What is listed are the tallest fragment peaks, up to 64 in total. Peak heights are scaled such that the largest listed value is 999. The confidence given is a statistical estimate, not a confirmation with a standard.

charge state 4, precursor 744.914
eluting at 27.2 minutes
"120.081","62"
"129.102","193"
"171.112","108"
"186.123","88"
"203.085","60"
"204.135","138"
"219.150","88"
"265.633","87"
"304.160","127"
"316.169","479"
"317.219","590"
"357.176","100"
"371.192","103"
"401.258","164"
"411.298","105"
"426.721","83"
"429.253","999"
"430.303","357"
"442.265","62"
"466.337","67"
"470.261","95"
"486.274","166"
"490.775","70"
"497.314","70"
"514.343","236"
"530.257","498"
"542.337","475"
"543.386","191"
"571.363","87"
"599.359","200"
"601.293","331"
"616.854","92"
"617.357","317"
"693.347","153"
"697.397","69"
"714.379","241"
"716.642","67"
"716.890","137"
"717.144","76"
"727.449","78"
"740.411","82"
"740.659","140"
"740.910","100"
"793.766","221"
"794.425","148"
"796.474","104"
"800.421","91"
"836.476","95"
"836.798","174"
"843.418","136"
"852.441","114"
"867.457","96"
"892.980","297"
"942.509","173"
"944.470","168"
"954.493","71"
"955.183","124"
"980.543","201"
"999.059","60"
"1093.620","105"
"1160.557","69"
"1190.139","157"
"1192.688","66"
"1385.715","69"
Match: IGAEVKPGDILVGKITPKSETELAPEER (near certain, 99%)
Mods: none
Molecular formula: C131H222N34O44
Monoisotopic mass: 2975.6179 Da
Explained intensity: 46%
Backbone bonds with an ion: 18 of 27
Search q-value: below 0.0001
Protein match: DNA-directed RNA polymerase subunit beta (rpoB, B2UQY2)
Location: 821-848
Organism: Akkermansia muciniphila
Order not shown by the fragments: A3-E4, P7-D9, G13-K14, I15-T16, P17-K18, S19-E20, P25-E26, E27-R28
Annotation:
"120.081","62" ?
"129.102","193" ?
"171.112","108" b2+
"186.123","88" int GK
"203.085","60" ?
"204.135","138" ?
"219.150","88" ?
"265.633","87" y4++
"304.160","127" y2+
"316.169","479" ?
"317.219","590" ?
"357.176","100" int GAEV
"371.192","103" b4+
"401.258","164" ?
"411.298","105" ?
"426.721","83" ?
"429.253","999" ?
"430.303","357" ?
"442.265","62" a5+
"466.337","67" ?
"470.261","95" b5+
"486.274","166" ?
"490.775","70" b10++
"497.314","70" ?
"514.343","236" ?
"530.257","498" y4+
"542.337","475" ?
"543.386","191" ?
"571.363","87" ?
"599.359","200" ?
"601.293","331" y5+
"616.854","92" b13-NH3++
"617.357","317" ?
"693.347","153" y12++
"697.397","69" ?
"714.379","241" y6+
"716.642","67" y27++++
"716.890","137" y27++++ isotope
"717.144","76" y27++++ 2nd isotope
"727.449","78" ?
"740.411","82" parent-H2O++++
"740.659","140" parent-NH3++++
"740.910","100" parent-NH3++++ isotope
"793.766","221" y22+++
"794.425","148" ?
"796.474","104" b16++
"800.421","91" y14++
"836.476","95" y23+++
"836.798","174" ?
"843.418","136" y7+
"852.441","114" ?
"867.457","96" b9+
"892.980","297" y16++
"942.509","173" y17++
"944.470","168" y8+
"954.493","71" ?
"955.183","124" y27+++
"980.543","201" b10+
"999.059","60" y18++
"1093.620","105" b11+
"1160.557","69" y10+
"1190.139","157" y22++
"1192.688","66" b12+
"1385.715","69" y12+

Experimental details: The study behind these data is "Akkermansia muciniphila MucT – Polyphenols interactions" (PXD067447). Sample species: Akkermansia muciniphila ATCC BAA-835. Sample conditions: strain: MucT (ATCC BAA-835); material: cells; medium: basal medium; treatment: vehicle control; time: 21 h. The digest was prepared with trypsin. MS instrument: Orbitrap Exploris 480 | fragmentation: HCD.